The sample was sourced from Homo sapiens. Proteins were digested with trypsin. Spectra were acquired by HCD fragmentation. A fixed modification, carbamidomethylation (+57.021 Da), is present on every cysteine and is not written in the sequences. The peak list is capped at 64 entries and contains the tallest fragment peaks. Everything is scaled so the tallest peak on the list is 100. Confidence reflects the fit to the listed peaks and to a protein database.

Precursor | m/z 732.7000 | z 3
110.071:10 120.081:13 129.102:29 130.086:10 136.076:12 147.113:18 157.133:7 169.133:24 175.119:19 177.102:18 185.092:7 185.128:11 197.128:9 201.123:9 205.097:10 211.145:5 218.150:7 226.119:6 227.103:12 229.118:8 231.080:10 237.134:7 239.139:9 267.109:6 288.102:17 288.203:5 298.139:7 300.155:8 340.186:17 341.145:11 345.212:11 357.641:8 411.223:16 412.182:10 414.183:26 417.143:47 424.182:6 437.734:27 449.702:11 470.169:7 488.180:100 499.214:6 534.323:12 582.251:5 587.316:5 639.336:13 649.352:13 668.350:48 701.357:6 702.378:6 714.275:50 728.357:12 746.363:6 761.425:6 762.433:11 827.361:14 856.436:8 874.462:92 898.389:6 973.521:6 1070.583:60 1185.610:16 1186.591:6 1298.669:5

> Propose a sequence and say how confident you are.
[+42.0106]-MGGEAPELALDPVPQDASTKK (high, 99%)

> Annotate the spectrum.
129.102	y1-H2O
130.086	y1-NH3
147.113	y1
157.133	LA-CO internal
169.133	PV-CO internal
185.128	LA internal
197.128	PV internal
201.123	LD-CO internal
226.119	PQ internal
227.103	PE internal
229.118	LD internal
231.080	b2
288.102	b3
298.139	EAP internal
300.155	ALD internal
340.186	PEL internal
341.145	PQD internal
411.223	APEL internal
412.182	PQDA internal
417.143	b4
437.734	y8(2+)
470.169	b5-H2O
488.180	b5
499.214	PQDAS internal
534.323	y5
639.336	PELALD internal
649.352	y6
714.275	b7
827.361	b8
874.462	y8
898.389	b9
1070.583	y10
1185.610	y11

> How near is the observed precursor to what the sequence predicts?
Error in ppm: +0.1 (calculated m/z 732.6999).